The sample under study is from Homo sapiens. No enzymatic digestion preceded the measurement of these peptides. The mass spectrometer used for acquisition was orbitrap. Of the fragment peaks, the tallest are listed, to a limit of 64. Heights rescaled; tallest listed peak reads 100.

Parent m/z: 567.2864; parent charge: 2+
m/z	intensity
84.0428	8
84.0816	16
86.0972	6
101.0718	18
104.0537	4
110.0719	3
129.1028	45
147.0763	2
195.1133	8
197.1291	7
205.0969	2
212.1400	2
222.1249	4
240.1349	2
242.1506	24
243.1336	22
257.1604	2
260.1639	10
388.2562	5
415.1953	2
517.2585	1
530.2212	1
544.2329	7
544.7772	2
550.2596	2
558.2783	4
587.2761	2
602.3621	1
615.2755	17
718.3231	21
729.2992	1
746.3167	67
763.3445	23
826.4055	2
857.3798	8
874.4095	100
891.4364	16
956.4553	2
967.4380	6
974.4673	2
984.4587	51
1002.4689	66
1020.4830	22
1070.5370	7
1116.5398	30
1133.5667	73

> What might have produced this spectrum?
1) REEEAMKQI (confidence 99%)

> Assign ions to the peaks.
84.0816 (imm K-NH3), 86.0972 (imm L/I), 101.0718 (imm Q), 104.0537 (imm M), 242.1506 (y2-H2O), 243.1336 (y2-NH3), 257.1604 (internal KQ), 260.1639 (y2), 388.2562 (y3), 415.1953 (b3), 544.2329 (b4), 558.2783 (precursor-H2O++), 587.2761 (a5), 615.2755 (b5), 718.3231 (a6), 746.3167 (b6), 857.3798 (b7-NH3), 874.4095 (b7), 984.4587 (b8-H2O), 1002.4689 (b8), 1133.5667 (precursor)

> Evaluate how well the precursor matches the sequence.
Taking 567.2846 as the calculated m/z, the error equals +3.2 ppm.

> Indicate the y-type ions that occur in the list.
y2 and y3.

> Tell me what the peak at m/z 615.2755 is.
m/z 615.2755, ion b5, the first 5 residues (REEEA), charge 1+.